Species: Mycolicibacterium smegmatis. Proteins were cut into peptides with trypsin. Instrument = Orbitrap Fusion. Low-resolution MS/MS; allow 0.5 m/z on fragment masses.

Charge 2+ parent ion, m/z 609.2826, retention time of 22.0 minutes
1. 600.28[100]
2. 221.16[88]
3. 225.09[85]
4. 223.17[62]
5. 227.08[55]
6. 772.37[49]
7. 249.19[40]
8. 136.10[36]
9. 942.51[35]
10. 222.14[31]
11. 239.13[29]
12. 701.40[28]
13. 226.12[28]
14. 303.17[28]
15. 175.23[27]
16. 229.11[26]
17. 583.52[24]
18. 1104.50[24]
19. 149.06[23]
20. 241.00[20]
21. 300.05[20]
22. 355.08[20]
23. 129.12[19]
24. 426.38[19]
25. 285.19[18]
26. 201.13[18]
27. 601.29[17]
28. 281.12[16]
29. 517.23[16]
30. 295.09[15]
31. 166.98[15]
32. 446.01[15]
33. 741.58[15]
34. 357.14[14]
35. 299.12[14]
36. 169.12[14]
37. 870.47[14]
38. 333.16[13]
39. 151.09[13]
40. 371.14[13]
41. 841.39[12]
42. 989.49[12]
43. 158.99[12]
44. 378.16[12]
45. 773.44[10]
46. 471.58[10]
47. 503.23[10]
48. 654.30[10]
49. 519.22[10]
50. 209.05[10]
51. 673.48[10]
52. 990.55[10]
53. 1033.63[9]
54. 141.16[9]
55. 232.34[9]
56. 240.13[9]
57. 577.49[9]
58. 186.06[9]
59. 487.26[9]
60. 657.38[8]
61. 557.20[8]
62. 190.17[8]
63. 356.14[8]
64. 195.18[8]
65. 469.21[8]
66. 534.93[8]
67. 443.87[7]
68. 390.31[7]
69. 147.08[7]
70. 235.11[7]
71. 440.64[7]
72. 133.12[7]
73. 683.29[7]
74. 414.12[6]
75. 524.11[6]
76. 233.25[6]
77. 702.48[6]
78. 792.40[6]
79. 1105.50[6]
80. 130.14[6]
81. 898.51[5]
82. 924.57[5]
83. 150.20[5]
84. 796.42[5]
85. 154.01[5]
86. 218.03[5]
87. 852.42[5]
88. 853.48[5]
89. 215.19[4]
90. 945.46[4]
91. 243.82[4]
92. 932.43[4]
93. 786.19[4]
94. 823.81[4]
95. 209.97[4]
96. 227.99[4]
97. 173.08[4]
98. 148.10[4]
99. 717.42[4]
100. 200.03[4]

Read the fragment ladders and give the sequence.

Precursor (2+) at m/z 609.2826: neutral mass 1216.551 Da.

y series read C-terminus first; origin at water plus a proton (19.018):
y1 175.23: +156.21 = R
y2 303.17: +127.94 = K/Q
y4 503.23: +200.06 = a gap that fits A + E, or L/I + S, or T + V (order open)
y6 701.40: +198.17 = a gap that fits P + T, or V + V (order open)
y7 772.37: +70.97 = A
y8 932.43: +160.06 = C(+57.02)
y9 989.49: +57.06 = G
y10 1104.50: +115.01 = D
How far from the last y ion to MH+? 113.06 = L/I

For the b series, read from the N-terminus and start from a proton (1.007):
b2 229.11: +228.10 = a gap that fits D + L/I, or E + V, or M + P, or N + N (order open)
b 517.23: +288.12 = a gap that fits C(+57.02) + K/Q (order open)
b 786.19: +268.96 = a gap that fits L/I + R (order open)
Interval from the last b ion to the full peptide (MH+ less H2O): 413.36 = an unassigned stretch

Across the two ladders, b 786.19 to the complement of y 503.23: 70.85 = A
Across the two ladders, b 786.19 to the complement of y 303.17: 129.21 = E

These singly charged ions give only part of the sequence: LDGC[+57.0215]A(198.17 Da)AE(K/Q)R. L is written for L/I.

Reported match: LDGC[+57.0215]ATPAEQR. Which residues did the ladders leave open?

Gap 198.17 -> TP (198.100)
The whole peptide comes to 1216.551 Da, against 1216.551 measured.

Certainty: firm
Ions assigned:
- y1, 175.23
- a2, 201.13
- b2, 229.11
- y2-H2O, 285.19
- y2, 303.17
- y3-H2O, 414.12
- y4, 503.23
- b5, 517.23
- y6-H2O, 683.29
- y6, 701.40
- y6 iso1, 702.48
- y7, 772.37
- y7 iso1, 773.44
- b8, 786.19
- y8, 932.43
- y9, 989.49
- y9 iso1, 990.55
- y10, 1104.50
- y10 iso1, 1105.50